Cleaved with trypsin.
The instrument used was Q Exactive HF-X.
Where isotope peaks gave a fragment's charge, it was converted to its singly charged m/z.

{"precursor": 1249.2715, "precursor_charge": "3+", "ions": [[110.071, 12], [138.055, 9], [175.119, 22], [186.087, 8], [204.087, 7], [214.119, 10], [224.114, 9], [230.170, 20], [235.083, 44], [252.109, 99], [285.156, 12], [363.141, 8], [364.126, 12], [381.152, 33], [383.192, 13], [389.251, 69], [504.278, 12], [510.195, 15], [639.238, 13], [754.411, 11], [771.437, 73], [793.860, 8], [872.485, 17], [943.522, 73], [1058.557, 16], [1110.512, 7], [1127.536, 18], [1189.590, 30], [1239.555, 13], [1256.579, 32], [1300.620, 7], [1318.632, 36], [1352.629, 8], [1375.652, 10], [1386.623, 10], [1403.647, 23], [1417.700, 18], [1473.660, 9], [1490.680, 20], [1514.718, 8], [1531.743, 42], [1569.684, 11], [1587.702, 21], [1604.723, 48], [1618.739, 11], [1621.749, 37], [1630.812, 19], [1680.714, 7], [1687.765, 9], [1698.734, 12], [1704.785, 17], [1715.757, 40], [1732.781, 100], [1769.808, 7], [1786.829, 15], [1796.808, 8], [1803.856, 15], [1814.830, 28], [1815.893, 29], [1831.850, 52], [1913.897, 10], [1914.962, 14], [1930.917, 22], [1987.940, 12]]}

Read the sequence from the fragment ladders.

The 3+ precursor ion, m/z 1249.2715, has neutral mass 3744.793 Da.

y fragments, read from the C-terminus, starting with one water and one proton (19.018):
y1 175.119: +156.101 = R
y3 389.251: +214.132 = a gap, perhaps L/I + T
y4 504.278: +115.027 = D
y? 771.437: +267.159 = an unassigned stretch
y? 872.485: +101.048 = T
y? 943.522: +71.037 = A
y? 1058.557: +115.035 = D
y? 1189.590: +131.033 = M
y? 1318.632: +129.042 = E
y? 1417.700: +99.068 = V
y? 1531.743: +114.043 = N
y? 1630.812: +99.069 = V
y? 1815.893: +185.081 = a gap, perhaps A + N, or G + Q
y? 1914.962: +99.069 = V
Spacing between the final y ion and MH+: 1830.84 = an unassigned stretch

We read the b series from the N-terminus, starting from a proton (1.007):
b2 252.109: +251.102 = a gap, perhaps H + N
b3 381.152: +129.043 = E
b4 510.195: +129.043 = E
b5 639.238: +129.043 = E
b7 1127.536: +488.298 = a gap, perhaps K(+229.16) + M
b8 1256.579: +129.043 = E
b9 1403.647: +147.068 = F
b10 1490.680: +87.033 = S
b11 1604.723: +114.043 = N
b12 1732.781: +128.058 = Q
b13 1831.850: +99.069 = V
b14 1930.917: +99.067 = V
b15 1987.940: +57.023 = G

The complement of y 1630.812 lies 128.06 from b 1987.940: Q

The steps fix (251.102 Da)EEE(488.298 Da)EFSNQVVGQVNVEMDAT(267.159 Da)D(214.132 Da)R, where a mass stands for residues that they leave open.

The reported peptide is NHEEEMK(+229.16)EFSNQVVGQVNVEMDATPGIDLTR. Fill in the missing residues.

Gap 251.102 -> NH (251.102)
Gap 488.298 -> MK(+229.16) (488.298)
Gap 267.159 -> PGI (267.158)
Gap 214.132 -> LT (214.132)
Whole peptide: calculated 3744.793 Da, measured 3744.793.

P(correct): 99%
Assignments:
| m/z | ion |
|---|---|
| 1732.781 | b12+ |
| 252.109 | b2+ |
| 771.437 | y7+ |
| 943.522 | y9+ |
| 389.251 | y3+ |
| 1831.850 | b13+ |
| 1604.723 | b11+ |
| 235.083 | b2-NH3+ |
| 1531.743 | y14+ |
| 1715.757 | b12-NH3+ |
| 1318.632 | y12+ |
| 381.152 | b3+ |
| 1256.579 | b8+ |
| 1189.590 | y11+ |
| 1815.893 | y17+ |
| 1814.830 | b13-NH3+ |
| 1403.647 | b9+ |
| 175.119 | y1+ |
| 1930.917 | b14+ |
| 1587.702 | b11-NH3+ |
| 230.170 | intact tag |
| 1490.680 | b10+ |
| 1630.812 | y15+ |
| 1417.700 | y13+ |
| 1127.536 | b7+ |
| 1704.785 | a12+ |
| 872.485 | y8+ |
| 1058.557 | y10+ |
| 510.195 | b4+ |
| 1803.856 | a13+ |
| 1914.962 | y18+ |
| 639.238 | b5+ |
| 1239.555 | b8-NH3+ |
| 383.192 | internal PGID |
| 504.278 | y4+ |
| 1987.940 | b15+ |
| 285.156 | internal VGQ |
| 110.071 | immonium H |
| 364.126 | b3-NH3+ |
| 754.411 | y7-NH3+ |
| 1913.897 | b14-NH3+ |
| 1386.623 | b9-NH3+ |
| 1375.652 | a9+ |
| 214.119 | internal VN |
| 1473.660 | b10-NH3+ |
| 224.114 | a2+ |
| 186.087 | internal GQ |
| 793.860 | b11-H2O++ |
| 363.141 | b3-H2O+ |
| 1514.718 | y14-NH3+ |
| 1300.620 | y12-H2O+ |
| 1110.512 | b7-NH3+ |